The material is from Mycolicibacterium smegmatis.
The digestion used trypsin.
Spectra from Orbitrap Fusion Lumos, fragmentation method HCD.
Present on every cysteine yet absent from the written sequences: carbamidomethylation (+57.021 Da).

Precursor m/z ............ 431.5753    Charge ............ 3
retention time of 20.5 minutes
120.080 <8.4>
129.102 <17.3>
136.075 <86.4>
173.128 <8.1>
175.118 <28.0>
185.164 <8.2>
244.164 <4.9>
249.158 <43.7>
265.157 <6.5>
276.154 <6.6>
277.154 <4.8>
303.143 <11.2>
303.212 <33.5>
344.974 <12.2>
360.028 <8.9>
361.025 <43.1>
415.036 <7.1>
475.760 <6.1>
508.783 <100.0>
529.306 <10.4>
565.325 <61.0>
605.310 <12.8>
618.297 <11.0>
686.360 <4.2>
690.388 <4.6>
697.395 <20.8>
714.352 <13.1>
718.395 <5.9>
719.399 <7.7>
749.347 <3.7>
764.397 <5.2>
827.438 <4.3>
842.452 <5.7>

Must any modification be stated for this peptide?
No, there is none to report.

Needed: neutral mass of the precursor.
With 1.00728 as the proton mass, (m/z − 1.00728) × 3 = 1291.704 Da.

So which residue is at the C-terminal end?
Arginine, symbol R.

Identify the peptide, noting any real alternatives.
YLYRPAPEKR - near certain, 99%

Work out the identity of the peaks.
136.08 imm(Y) | 175.12 y1+ | 249.16 a2+ | 265.16 y4++ | 277.15 b2+ | 303.21 y2+ | 508.78 y8++ | 529.31 y4+ | 565.33 y9++ | 697.40 y6+

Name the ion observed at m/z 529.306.
It is y4+ at m/z 529.306: the last 4 residues (PEKR), charge 1+.

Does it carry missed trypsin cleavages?
Count: 1. Location: after K9.

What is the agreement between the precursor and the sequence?
Calculated m/z: 431.5752; error: +0.3 ppm.